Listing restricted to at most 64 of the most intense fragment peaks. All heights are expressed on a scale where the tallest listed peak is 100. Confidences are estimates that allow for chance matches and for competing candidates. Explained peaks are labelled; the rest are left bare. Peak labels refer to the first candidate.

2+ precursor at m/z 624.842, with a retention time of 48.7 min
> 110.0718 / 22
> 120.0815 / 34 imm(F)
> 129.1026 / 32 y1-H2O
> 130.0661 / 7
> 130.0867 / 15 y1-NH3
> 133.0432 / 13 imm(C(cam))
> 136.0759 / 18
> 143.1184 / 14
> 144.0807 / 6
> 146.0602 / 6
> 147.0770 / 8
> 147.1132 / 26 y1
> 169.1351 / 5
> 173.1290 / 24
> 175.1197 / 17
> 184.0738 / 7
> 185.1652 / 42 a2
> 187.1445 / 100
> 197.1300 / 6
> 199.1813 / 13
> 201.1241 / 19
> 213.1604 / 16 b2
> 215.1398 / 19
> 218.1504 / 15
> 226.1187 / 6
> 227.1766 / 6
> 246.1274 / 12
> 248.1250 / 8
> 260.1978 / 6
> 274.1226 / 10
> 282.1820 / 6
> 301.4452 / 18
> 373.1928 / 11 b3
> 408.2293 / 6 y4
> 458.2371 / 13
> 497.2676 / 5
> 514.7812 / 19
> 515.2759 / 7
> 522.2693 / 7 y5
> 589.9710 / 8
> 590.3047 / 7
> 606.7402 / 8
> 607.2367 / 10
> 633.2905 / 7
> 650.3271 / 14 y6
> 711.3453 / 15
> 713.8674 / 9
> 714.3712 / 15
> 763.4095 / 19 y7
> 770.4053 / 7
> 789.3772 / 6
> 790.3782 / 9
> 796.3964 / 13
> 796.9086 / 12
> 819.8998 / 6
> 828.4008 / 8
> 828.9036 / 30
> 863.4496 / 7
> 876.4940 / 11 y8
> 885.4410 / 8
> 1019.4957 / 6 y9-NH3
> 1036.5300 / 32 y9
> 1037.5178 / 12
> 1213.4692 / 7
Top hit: IVC(+57.02)LIQNGGFK
Confidence: secure
Molecular formula: C56H93N15O15S
Calculated mass: 1247.6696 Da
Bonds covered: 7 of 10
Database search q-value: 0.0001
Source protein: Signal recognition particle subunit SRP72 (srp72, A0AC58H971)
Location: 49-59
Species: Danio rerio
Measured neutral mass: 1247.669 Da
Order not shown by the fragments: I1-V2, G8-F10

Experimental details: The sample originates from Danio rerio. Protein cleavage by trypsin. Data were collected with HCD fragmentation on Q Exactive HF.